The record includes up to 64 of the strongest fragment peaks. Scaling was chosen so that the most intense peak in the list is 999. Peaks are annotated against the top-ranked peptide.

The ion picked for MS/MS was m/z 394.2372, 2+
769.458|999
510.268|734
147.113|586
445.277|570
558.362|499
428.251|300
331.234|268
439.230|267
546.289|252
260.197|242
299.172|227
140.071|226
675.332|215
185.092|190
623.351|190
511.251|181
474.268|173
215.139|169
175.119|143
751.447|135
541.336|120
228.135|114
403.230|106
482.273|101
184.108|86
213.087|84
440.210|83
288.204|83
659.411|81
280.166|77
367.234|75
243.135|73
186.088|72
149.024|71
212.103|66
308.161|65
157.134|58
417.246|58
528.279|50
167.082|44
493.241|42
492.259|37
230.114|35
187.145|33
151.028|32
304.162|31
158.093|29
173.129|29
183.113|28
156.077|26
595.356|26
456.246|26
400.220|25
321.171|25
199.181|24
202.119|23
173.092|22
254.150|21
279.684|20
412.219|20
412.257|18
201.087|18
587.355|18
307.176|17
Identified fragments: y1 (147.11) | internal NA-CO (158.09) | internal NA (186.09) | internal TL-CO (187.15) | a2 (202.12) | b2-H2O (212.10) | b2-NH3 (213.09) | internal TL (215.14) | internal LN (228.14) | b2 (230.11) | y2 (260.20) | y5²⁺ (279.68) | internal LNA (299.17) | y3 (331.23) | internal TLNA (400.22) | internal LNAI (412.26) | y4-NH3 (428.25) | b4-H2O (439.23) | y4 (445.28) | b5-H2O (510.27) | b5-NH3 (511.25) | b5 (528.28) | y5-NH3 (541.34) | y5 (558.36) | b6-H2O (623.35) | y6 (659.41)
Rank 1: QTLNAIK
Conf.: 99%
Alternative assignments: none in contention
PTMs: none
Formula: C34H62N10O11
Calculated monoisotopic mass: 786.4600 Da
Precursor mass error: -0.1 ppm
Share of listed intensity explained: 57%
Bond coverage: 6 of 6
Protein match: Eukaryotic translation initiation factor 5B (Eif5b, Q05D44)
Protein positions: 965-971
Species: Mus musculus

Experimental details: The origin of the sample is Mus musculus. The sample: material: RNA pull-down eluate from differentiated neuronal cell lysate; extract: desthiobiotinylated RNA affinity purification. Digest: trypsin. Instrument = Q Exactive HF. Charge deconvolution was applied to those fragments whose charge was readable.